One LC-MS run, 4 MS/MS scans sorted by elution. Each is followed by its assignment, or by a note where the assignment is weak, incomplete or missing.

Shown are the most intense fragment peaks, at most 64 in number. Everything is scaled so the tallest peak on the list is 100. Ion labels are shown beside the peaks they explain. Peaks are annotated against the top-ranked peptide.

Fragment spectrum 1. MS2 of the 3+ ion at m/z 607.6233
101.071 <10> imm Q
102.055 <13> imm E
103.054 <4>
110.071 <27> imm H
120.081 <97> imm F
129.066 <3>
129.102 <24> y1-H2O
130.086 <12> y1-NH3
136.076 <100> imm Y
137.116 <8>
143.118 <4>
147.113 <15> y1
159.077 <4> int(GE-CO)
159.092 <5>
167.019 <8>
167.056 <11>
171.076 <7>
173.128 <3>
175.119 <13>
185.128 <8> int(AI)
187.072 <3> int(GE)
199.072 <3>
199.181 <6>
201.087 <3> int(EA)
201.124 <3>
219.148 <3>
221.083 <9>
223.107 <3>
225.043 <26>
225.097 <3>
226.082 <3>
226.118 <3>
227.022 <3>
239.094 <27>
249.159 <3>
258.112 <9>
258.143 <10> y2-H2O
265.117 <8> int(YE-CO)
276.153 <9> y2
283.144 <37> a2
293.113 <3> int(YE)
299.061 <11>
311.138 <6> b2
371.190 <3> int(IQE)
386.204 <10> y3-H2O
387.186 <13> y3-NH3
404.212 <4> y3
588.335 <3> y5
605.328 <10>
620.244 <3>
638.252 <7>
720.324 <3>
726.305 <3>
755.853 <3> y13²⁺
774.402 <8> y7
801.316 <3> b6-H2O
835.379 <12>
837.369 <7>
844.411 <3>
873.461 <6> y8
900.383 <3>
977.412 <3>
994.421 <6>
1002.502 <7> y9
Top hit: FYENQHEVGEAIQEK (0.99)
Chemical formula: C80H117N21O28 | Cleavages seen: 8 of 14

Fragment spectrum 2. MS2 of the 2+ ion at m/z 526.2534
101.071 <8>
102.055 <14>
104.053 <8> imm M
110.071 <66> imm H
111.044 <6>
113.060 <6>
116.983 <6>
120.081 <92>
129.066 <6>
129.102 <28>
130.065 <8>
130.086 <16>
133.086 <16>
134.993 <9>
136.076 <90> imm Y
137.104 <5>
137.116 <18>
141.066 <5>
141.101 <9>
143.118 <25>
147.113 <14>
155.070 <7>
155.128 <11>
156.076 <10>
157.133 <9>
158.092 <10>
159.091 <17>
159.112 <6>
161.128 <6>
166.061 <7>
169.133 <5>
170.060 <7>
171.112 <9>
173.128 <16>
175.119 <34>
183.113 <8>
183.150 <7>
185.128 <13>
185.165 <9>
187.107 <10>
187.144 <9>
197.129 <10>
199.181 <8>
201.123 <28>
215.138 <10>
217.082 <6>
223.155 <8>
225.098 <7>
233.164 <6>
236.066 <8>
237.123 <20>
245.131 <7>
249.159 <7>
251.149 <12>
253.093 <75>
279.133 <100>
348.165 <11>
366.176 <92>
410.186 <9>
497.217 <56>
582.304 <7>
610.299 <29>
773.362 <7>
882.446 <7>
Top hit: YDYLMLHP (0.60); else anything else (0.40)

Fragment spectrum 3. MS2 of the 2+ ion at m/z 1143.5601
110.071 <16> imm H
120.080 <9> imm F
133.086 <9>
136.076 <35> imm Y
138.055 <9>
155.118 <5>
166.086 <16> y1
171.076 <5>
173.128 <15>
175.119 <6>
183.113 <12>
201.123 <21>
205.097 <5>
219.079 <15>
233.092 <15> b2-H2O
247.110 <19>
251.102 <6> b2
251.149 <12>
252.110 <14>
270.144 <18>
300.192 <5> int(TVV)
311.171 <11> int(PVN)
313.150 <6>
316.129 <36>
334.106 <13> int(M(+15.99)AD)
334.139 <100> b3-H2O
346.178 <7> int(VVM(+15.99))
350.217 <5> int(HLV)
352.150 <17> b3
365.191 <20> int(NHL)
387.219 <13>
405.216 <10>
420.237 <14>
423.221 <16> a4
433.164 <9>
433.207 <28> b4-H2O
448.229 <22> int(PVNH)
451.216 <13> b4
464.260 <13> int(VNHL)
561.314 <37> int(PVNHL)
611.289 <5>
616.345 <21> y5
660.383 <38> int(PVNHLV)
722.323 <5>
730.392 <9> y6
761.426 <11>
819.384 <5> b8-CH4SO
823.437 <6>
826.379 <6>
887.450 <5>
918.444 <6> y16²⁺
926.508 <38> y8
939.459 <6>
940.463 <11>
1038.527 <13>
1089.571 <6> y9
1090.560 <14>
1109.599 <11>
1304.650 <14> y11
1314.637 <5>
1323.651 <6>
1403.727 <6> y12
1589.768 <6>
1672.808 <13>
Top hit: YSTVVM(+15.99)ADVSQYPVNHLVTF (0.99)
Chemical formula: C104H156N24O32S | Cleavages seen: 10 of 19

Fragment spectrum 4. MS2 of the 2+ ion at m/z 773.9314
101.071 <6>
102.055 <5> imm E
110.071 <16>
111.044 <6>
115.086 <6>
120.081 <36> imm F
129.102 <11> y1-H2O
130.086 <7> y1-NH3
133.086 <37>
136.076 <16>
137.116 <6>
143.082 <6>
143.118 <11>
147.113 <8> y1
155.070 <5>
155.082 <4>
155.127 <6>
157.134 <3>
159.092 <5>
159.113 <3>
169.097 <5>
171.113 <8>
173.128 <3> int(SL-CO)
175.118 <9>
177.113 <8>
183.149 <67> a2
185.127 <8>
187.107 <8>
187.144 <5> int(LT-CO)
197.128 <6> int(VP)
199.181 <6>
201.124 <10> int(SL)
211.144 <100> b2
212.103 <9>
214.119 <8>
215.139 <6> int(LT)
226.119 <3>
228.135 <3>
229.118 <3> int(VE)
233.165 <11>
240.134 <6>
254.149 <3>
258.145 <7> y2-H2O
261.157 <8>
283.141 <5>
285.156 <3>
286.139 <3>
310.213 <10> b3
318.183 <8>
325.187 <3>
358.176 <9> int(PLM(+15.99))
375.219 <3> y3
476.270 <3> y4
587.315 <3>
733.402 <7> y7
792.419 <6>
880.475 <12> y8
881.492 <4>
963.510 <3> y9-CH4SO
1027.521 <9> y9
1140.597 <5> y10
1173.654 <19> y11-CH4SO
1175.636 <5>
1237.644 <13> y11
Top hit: PLVPLM(+15.99)FGSLTVEK (0.99)
Chemical formula: C72H119N15O20S | Cleavages seen: 9 of 13

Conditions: Organism(s): Homo sapiens. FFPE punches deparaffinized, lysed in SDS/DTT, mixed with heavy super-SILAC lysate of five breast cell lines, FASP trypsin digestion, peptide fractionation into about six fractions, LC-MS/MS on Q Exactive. Sample conditions: material: breast tumour tissue (FFPE) spiked with super-SILAC mix. Ion dissociation was performed by HCD.